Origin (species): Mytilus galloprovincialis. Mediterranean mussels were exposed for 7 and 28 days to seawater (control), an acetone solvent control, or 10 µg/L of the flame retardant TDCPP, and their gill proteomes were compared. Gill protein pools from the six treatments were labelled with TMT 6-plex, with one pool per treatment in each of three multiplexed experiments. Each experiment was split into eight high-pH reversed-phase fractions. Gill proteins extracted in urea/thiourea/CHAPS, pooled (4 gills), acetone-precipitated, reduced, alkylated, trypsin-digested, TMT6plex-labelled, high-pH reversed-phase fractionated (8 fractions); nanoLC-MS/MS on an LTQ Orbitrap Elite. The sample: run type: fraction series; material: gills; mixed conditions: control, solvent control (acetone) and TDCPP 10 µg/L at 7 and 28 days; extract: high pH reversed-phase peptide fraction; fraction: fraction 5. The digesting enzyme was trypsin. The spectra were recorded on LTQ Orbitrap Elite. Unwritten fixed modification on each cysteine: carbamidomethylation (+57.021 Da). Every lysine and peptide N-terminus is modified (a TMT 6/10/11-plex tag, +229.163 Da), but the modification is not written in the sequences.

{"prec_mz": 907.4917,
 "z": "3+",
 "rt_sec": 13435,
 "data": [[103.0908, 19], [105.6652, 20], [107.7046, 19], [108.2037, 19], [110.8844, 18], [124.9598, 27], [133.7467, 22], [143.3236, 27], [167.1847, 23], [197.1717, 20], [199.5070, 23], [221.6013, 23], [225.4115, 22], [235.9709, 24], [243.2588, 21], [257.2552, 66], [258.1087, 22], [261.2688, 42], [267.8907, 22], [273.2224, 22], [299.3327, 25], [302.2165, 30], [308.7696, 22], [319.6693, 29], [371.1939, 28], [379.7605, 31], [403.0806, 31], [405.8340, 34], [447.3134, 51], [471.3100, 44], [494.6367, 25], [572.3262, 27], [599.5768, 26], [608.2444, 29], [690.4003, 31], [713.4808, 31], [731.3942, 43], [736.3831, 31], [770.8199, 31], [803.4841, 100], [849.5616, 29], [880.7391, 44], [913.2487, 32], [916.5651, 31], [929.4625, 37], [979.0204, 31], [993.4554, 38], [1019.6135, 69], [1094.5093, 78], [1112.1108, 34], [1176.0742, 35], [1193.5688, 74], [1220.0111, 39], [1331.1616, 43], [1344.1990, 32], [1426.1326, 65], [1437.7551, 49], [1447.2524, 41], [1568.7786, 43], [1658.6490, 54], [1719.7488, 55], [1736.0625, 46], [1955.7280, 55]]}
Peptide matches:
* LQMEM[Oxidation]DTVLQELQILQDAK (98%)
Modified residues: oxidation on M5
Molecular formula: C112[13C]8H204N26[15N]2O38S2
Precursor mass error: -0.3 ppm
Intensity explained: 25%
Bonds covered: 9 of 18
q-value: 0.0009
Marked peaks: 447.3134 [y2]; 690.4003 [y4]; 803.4841 [y5]; 916.5651 [y6]; 471.3100 [b2]; 731.3942 [b4]; 993.4554 [b6]; 1094.5093 [b7]; 1193.5688 [b8]; 929.4625 [b6-64]; 371.1939 [int(LQE)]